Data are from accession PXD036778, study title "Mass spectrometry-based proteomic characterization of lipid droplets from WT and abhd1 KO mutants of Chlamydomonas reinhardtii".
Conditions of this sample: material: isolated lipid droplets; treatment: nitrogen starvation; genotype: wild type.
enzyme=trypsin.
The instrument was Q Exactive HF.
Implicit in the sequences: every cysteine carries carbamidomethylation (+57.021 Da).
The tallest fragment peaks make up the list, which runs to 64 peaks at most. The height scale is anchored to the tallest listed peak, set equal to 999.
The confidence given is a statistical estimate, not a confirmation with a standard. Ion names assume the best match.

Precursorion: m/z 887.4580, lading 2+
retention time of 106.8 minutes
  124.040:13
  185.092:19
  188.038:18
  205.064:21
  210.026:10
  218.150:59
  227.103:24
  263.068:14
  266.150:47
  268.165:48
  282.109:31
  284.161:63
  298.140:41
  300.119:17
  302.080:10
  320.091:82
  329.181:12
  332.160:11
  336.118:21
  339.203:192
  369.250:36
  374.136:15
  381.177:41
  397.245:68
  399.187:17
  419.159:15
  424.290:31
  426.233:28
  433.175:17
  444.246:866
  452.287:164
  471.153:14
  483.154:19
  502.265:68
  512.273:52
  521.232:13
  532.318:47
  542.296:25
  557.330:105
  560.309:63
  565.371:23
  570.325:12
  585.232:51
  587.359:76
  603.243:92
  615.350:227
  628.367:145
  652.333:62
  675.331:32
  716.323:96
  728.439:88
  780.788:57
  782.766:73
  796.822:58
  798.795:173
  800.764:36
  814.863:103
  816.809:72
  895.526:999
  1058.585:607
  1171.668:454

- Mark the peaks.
  185.09: int PS
205.06: b2
218.15: y2
227.10: int PE
263.07: int M[+15.9949]D
266.15: int PSV-H2O
268.17: int PAV
282.11: int DPS-H2O
284.16: int PSV
298.14: int PEA
300.12: int DPS
302.08: b3-H2O
320.09: b3
329.18: y3-H2O
332.16: int YPA
339.20: int PAVA
397.25: int PSVL
399.19: int DPSV
426.23: y4-H2O
444.25: y4
452.29: int PAVAI
557.33: y5
560.31: int PSVLY
585.23: b6-H2O
603.24: b6
628.37: y6
652.33: b7-CH4SO
716.32: b7
895.53: y9
1058.59: y10
1171.67: y11

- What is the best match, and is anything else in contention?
  1) GM[+15.9949]DPSVLYPAVAIPEAK - secure